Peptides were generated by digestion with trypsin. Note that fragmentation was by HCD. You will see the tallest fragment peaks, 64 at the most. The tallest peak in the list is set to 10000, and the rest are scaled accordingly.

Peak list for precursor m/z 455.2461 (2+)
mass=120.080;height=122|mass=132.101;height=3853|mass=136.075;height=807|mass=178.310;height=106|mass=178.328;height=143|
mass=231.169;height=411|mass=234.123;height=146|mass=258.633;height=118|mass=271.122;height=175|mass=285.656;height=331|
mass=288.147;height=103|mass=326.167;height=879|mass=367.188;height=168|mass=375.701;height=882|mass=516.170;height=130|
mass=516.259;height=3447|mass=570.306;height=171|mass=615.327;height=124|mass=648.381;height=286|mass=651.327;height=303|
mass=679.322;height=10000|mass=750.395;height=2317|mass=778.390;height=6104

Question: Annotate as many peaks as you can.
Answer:
y1 +L	132.10
y2 +V	231.17
b2 +MR	288.15
b4 +LD	516.26
b4²⁺	258.63
b5 +Y	679.32
b6 +V	778.39
b2-NH3	271.12
a5	651.33
a6	750.40
imm Y	136.08

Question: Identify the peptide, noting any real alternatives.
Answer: MRLDYVL
Match probability: 95%
Alternative assignments: none in contention